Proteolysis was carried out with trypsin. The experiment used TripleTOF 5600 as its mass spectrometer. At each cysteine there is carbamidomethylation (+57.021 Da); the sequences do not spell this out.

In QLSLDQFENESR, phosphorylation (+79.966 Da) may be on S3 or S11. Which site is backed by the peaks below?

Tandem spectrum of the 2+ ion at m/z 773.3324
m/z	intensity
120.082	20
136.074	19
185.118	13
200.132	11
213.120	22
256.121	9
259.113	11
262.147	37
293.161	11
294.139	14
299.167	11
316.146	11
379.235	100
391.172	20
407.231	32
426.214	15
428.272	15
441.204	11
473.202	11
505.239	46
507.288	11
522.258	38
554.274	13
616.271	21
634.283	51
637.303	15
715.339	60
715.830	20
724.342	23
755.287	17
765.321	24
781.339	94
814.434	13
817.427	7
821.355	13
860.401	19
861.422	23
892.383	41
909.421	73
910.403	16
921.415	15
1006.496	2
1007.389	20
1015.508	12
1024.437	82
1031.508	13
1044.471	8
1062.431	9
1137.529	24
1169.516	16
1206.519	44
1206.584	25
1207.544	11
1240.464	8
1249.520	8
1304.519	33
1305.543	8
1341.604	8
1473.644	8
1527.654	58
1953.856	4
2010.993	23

Ion evidence (y6+ at 781.339, y7+ at 909.421 and y8+ at 1024.437) fits S3, not S11. The site is S3, that is, QLS[Phospho]LDQFENESR.

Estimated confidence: 99%
Fragment ions:
y2+ 262.147
y4+ 505.239
y5+ 634.283
y6+ 781.339
y6++ 391.172
y7+ 909.421
y8+ 1024.437
y9+ 1137.529
y10+ 1304.519
b6+ 765.321
y5-H2O+ 616.271
y7-NH3+ 892.383
y8-NH3+ 1007.389
y10-H3PO4+ 1206.519
precursor-H3PO4++ 724.342
immonium F 120.082